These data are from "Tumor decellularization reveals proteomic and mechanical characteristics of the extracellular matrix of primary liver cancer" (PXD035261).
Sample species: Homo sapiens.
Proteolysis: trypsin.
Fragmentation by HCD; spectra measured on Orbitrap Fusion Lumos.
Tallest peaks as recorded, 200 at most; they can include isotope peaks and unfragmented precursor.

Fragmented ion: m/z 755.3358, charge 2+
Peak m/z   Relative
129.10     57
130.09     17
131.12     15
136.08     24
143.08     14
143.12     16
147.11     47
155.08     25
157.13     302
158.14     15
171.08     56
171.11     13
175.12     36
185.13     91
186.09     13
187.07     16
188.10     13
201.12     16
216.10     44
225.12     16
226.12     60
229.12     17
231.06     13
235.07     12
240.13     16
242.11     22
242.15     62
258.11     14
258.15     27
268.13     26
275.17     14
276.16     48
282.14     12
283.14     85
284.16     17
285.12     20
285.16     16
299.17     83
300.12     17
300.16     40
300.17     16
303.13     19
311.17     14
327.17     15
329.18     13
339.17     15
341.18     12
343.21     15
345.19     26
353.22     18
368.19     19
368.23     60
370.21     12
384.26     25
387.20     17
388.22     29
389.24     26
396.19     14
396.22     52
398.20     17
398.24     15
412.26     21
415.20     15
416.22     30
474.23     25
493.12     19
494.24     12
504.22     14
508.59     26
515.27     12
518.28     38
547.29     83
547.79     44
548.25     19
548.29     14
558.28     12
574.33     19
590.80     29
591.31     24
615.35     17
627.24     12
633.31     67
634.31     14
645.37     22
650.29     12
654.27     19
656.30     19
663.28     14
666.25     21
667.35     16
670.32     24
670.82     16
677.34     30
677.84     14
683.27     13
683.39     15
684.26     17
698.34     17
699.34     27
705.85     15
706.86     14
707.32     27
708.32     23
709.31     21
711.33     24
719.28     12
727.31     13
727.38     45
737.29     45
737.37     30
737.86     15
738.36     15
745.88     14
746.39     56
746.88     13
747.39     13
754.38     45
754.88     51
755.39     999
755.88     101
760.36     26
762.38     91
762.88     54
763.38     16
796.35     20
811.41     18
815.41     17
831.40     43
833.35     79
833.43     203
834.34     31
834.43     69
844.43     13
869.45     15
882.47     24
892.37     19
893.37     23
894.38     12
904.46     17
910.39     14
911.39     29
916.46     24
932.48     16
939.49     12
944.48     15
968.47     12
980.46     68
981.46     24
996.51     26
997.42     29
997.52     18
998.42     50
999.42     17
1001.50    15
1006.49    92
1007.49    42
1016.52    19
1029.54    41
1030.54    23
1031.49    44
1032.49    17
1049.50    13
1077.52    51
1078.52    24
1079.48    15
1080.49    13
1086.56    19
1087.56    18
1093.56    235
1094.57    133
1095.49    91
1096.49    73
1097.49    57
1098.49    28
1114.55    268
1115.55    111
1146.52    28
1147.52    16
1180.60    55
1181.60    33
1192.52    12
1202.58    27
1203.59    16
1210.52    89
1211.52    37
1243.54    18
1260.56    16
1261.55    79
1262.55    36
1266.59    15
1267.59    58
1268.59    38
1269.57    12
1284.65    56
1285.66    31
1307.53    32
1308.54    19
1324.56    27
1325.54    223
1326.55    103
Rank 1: AIDDN[Deamidated]M[Oxidation]SLDEIEK
ID confidence: 0.99
Other contenders: none close
Modifications: deamidation on N5 and oxidation on M6; Monoisotopic mass: 1508.6552 Da; Explained intensity: 29%; Bonds covered: 11 of 12; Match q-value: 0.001; Protein: Carbamoyl-phosphate synthase [ammonia], mitochondrial (CPS1, P31327); Residues: 857-869; Protein's organism: Homo sapiens; Measured neutral mass: 1508.657 Da
Matched peaks: 129.10 -> y1-H2O; 130.09 -> y1-NH3; 147.11 -> y1; 157.13 -> a2; 158.14 -> a2 13C; 185.13 -> b2; 258.15 -> y2-H2O; 276.16 -> y2; 282.14 -> b3-H2O; 300.16 -> b3; 389.24 -> y3; 493.12 -> DDN[Deamidated]M[Oxidation] internal; 518.28 -> y4; 548.25 -> y9 2+; 633.31 -> y5; 634.31 -> y5 13C; 654.27 -> y11-H2O 2+; 663.28 -> y11 2+; 746.39 -> y6; 747.39 -> y6 13C; 815.41 -> y7-H2O; 833.43 -> y7; 834.43 -> y7 13C; 916.46 -> y8-CH4SO; 980.46 -> y8; 981.46 -> y8 13C; 1031.49 -> y9-CH4SO; 1032.49 -> y9-CH4SO 13C; 1095.49 -> y9; 1096.49 -> y9 13C; 1097.49 -> y9 13C2; 1098.49 -> y9 13C3; 1146.52 -> y10-CH4SO; 1147.52 -> y10-CH4SO 13C; 1210.52 -> y10; 1211.52 -> y10 13C; 1261.55 -> y11-CH4SO; 1262.55 -> y11-CH4SO 13C; 1307.53 -> y11-H2O; 1308.54 -> y11-H2O 13C; 1325.54 -> y11; 1326.55 -> y11 13C